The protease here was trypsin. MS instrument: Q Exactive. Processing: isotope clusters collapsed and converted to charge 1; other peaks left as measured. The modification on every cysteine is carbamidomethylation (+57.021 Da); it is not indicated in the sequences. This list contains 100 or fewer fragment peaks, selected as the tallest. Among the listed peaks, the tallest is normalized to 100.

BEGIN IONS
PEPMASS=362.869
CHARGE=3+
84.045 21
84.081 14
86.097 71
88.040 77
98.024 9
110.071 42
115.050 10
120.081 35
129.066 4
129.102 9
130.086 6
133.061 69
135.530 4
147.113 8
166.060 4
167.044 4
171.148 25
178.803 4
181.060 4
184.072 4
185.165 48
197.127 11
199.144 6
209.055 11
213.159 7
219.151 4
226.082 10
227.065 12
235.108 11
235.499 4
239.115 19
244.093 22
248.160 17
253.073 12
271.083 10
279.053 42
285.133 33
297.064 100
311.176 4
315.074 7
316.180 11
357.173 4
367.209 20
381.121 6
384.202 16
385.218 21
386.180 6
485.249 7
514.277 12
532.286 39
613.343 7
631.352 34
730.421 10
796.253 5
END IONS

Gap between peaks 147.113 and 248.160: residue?
Between the peaks lies a gap of 101.047, matching threonine (T), for which the residue mass is 101.048.

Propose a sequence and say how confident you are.
DQLVVFHTK (99%)

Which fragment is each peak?
y1: 147.11
y2: 248.16
y3: 385.22
y4: 532.29
y5: 631.35
y5^2: 316.18
y6: 730.42
b2: 244.09
b3: 357.17
y1-18: 129.10
y1-17: 130.09
y3-18: 367.21
y4-18: 514.28
y5-18: 613.34
b2-18: 226.08
b2-17: 227.07
a1: 88.04
int. VV-28: 171.15
int. LV-28: 185.17
int. VV: 199.14
int. LV: 213.16
int. HT: 239.12
int. FH: 285.13
int. VFH: 384.20
int. FHT: 386.18
int. VFHT: 485.25
Imm-Q-17: 84.05
Imm-K-17: 84.08
Imm-L/I: 86.10
Imm-H: 110.07
Imm-F: 120.08

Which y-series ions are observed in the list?
y1, y2, y3, y4, y5 and y6.